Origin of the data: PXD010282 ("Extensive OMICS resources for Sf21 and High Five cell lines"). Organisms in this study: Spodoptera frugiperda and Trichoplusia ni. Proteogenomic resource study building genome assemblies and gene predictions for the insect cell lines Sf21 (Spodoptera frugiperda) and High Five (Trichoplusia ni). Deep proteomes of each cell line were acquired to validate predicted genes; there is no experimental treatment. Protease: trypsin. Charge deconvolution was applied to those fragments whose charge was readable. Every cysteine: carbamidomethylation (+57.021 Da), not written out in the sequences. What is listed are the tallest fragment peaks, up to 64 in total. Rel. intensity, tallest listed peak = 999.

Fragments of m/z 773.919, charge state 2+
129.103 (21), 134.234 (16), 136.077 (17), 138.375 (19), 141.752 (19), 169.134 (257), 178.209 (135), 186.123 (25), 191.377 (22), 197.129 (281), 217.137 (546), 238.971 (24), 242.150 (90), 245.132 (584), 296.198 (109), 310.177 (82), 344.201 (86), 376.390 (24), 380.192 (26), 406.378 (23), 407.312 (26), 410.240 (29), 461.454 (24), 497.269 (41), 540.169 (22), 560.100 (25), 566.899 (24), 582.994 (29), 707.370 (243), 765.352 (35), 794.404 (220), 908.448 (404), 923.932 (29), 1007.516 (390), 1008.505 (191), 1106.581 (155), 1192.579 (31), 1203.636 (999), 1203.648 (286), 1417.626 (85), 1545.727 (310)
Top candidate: MLVPVVNSPNSVYK (high, 99%)
Mods: none; Calculated monoisotopic mass: 1545.8225 Da; Matched intensity: 74%; Bond coverage: 8 of 13; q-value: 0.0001
Identified fragments: 129.103 (y1-H2O+), 136.077 (Imm-Y), 169.134 (internal VP-CO), 197.129 (internal VP), 217.137 (a2+), 245.132 (b2+), 296.198 (internal VPV), 310.177 (y2+), 344.201 (b3+), 410.240 (internal PVVN), 497.269 (internal PVVNS), 707.370 (y6+), 794.404 (y7+), 908.448 (y8+), 1007.516 (y9+), 1106.581 (y10+), 1203.636 (y11+)